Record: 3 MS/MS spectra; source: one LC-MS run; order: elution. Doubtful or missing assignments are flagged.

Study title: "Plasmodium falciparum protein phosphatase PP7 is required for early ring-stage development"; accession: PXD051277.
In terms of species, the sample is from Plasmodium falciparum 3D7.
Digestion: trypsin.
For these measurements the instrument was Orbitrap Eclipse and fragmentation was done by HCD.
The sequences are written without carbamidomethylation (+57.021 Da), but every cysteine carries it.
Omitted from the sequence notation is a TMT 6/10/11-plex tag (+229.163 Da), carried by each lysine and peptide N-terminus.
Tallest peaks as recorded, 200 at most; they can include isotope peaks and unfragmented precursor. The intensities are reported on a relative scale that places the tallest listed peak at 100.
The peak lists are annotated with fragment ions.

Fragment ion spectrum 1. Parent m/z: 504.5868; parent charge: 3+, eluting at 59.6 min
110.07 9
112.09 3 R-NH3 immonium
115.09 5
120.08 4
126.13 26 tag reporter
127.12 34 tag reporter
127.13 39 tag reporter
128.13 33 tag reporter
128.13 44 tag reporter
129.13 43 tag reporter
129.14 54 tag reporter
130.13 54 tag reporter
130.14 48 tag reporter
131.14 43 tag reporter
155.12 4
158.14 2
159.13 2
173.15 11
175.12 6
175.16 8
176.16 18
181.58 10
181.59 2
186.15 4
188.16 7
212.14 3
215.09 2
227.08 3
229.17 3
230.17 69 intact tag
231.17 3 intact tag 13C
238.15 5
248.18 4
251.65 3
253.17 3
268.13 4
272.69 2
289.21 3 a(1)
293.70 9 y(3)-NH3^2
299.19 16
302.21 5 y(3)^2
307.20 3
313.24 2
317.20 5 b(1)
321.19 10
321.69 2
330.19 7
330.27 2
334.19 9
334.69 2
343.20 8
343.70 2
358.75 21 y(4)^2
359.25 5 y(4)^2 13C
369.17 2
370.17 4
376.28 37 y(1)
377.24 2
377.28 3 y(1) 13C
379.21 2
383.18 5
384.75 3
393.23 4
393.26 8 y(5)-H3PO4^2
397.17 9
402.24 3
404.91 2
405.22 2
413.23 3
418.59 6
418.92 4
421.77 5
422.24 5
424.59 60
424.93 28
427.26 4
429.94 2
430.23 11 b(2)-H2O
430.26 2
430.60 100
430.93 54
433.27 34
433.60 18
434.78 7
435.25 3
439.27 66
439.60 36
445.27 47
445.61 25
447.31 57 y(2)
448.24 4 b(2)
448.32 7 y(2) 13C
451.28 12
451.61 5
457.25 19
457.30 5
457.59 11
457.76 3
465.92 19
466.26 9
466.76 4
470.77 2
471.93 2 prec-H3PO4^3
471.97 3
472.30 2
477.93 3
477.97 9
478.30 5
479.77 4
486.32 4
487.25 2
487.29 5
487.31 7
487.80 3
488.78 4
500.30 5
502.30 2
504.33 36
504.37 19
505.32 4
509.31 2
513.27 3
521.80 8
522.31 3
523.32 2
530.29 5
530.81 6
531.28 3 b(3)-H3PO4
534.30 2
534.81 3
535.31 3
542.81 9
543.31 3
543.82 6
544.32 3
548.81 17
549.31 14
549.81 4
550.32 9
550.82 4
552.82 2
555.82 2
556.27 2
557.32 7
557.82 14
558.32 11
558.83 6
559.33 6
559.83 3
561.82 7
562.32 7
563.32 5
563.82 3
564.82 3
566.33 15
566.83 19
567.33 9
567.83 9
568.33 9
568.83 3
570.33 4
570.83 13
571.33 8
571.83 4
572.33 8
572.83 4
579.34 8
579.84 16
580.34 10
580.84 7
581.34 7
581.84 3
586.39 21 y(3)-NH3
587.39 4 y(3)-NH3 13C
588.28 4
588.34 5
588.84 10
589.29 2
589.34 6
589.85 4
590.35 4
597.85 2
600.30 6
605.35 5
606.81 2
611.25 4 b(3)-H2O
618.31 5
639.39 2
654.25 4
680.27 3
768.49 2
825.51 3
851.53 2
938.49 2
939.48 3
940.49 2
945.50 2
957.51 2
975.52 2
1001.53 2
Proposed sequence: SMT[+79.9663]S[+79.9663]LRAK
Match confidence: 55%
Could also be: S[+79.9663]MTS[+79.9663]LRAK (40%)
The peaks do not settle the modification site.
Species: Plasmodium falciparum

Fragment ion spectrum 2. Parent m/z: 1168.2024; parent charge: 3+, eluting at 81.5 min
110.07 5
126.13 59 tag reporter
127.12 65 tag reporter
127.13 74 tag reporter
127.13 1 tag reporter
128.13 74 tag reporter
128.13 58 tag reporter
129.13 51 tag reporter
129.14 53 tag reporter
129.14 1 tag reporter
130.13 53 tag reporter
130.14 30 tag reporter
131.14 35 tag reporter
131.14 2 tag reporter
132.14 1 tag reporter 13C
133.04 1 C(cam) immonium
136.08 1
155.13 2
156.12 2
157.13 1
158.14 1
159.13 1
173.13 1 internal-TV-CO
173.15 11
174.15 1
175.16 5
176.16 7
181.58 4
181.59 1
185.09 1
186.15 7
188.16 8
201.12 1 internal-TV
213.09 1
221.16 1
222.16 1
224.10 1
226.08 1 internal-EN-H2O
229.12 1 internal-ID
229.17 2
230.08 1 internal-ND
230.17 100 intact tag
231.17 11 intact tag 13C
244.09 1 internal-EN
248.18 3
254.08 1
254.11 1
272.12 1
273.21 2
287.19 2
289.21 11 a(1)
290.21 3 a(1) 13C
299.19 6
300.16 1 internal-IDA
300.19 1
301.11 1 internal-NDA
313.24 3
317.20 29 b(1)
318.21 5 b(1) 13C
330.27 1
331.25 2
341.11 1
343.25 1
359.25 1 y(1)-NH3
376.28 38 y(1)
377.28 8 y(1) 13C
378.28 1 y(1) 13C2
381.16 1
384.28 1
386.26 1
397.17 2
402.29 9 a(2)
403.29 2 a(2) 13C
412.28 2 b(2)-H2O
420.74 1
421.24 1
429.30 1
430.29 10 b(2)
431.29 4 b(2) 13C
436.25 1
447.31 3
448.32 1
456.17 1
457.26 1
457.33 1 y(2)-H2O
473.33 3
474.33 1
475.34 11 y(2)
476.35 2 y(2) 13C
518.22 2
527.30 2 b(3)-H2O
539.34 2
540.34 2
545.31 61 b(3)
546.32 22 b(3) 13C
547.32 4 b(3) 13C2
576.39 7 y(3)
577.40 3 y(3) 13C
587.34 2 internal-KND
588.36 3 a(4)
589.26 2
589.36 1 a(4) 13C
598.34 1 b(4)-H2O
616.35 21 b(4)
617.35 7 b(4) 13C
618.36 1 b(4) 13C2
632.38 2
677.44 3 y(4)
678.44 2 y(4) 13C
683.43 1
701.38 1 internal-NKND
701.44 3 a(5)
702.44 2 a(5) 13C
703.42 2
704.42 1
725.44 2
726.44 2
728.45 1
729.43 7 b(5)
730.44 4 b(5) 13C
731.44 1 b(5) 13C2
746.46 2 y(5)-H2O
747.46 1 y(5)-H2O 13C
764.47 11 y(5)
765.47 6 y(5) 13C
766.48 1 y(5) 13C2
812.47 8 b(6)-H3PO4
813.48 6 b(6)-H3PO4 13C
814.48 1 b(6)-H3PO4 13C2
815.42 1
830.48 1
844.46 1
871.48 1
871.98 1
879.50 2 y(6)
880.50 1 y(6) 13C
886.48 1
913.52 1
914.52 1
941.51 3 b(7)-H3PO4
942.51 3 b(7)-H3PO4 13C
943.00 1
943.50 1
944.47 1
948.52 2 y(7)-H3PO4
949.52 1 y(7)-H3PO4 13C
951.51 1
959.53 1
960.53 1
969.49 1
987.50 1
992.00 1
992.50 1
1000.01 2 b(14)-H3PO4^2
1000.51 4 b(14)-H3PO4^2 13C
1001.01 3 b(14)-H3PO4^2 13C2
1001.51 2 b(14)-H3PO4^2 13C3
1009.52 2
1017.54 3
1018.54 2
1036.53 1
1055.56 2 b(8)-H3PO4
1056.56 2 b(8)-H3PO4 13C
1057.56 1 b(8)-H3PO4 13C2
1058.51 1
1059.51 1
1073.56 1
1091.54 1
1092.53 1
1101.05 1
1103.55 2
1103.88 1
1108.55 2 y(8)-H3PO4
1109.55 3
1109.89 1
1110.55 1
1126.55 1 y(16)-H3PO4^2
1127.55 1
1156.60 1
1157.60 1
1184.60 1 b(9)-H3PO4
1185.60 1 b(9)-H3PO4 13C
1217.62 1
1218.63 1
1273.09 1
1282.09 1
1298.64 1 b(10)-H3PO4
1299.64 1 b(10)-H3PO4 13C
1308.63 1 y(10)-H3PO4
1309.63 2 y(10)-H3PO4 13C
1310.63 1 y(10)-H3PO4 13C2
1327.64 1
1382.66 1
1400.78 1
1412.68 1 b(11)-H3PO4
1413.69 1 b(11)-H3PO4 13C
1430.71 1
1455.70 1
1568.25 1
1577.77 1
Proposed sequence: SIDALT[+79.9663]ENENNKNDAECS[+79.9663]DSTTVK
Match confidence: 99%
Explained intensity: 85% | Cleavages seen: 11 of 23 | Species: Plasmodium falciparum

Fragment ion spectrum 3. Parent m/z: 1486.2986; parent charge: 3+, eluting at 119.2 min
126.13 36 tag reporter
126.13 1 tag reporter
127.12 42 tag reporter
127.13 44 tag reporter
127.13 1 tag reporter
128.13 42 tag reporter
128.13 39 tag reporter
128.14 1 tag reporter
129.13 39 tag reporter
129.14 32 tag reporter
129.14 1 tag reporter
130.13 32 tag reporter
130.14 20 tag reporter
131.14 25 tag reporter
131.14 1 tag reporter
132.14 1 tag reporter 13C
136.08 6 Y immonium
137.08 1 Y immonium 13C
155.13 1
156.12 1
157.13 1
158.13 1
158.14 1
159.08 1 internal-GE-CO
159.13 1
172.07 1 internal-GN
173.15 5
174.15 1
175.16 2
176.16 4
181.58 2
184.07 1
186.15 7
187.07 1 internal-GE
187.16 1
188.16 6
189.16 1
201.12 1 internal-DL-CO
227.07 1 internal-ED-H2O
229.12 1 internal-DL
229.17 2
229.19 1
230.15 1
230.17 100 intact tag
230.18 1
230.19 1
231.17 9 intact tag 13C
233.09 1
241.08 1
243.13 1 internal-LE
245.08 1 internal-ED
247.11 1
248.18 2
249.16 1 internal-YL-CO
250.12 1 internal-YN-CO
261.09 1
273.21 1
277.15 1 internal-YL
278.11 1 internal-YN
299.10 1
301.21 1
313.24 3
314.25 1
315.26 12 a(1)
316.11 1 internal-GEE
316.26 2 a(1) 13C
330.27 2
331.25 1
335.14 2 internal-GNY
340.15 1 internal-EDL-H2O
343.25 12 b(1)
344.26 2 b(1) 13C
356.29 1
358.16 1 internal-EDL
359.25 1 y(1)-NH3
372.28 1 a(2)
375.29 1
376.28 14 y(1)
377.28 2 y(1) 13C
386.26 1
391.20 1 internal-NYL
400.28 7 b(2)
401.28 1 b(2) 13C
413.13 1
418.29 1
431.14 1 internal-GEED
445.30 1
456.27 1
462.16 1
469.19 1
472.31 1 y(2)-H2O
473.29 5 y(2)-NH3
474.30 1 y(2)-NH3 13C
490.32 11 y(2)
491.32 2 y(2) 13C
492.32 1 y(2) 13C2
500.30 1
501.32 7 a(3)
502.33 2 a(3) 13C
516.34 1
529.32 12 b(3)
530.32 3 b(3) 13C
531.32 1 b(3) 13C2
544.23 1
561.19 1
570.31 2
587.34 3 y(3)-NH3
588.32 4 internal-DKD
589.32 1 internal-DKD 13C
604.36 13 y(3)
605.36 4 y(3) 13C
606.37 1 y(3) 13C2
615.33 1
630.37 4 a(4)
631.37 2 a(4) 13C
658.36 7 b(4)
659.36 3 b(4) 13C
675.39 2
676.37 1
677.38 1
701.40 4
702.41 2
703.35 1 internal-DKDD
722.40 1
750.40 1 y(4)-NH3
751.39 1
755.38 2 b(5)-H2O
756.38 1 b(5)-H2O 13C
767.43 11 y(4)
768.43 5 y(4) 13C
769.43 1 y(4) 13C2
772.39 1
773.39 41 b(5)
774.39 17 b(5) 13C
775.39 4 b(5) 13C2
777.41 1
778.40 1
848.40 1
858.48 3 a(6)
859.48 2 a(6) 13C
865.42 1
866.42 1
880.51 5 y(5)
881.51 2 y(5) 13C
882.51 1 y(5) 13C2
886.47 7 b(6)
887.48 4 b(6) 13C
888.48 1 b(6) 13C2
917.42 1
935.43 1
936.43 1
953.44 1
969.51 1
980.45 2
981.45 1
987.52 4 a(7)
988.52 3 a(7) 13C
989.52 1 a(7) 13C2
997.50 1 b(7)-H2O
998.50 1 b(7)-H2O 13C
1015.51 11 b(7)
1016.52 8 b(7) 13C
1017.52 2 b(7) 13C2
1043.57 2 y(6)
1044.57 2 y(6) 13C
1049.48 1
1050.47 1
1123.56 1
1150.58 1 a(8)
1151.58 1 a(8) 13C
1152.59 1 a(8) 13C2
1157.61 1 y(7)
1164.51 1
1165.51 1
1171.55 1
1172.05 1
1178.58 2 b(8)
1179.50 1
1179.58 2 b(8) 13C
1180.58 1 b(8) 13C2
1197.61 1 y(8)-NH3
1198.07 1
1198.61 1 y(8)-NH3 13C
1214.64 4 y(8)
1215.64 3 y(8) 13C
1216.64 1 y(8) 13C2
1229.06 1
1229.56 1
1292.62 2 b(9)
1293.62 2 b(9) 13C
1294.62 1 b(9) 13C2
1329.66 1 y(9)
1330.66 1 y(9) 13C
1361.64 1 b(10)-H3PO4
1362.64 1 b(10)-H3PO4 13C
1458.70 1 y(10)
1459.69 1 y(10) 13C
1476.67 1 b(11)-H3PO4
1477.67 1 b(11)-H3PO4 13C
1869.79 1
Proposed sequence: LGEEDLEYNS[+79.9663]DNYDKDDYS[+79.9663]DEDGNYLYNNK
Match confidence: 35%
Could also be: LGEEDLEYNS[+79.9663]DNYDKDDY[+79.9663]SDEDGNYLYNNK (20%); LGEEDLEYNS[+79.9663]DNY[+79.9663]DKDDYSDEDGNYLYNNK (15%); LGEEDLEYNSDNYDKDDY[+79.9663]S[+79.9663]DEDGNYLYNNK (15%); other (15%)
The peaks do not settle the modification site.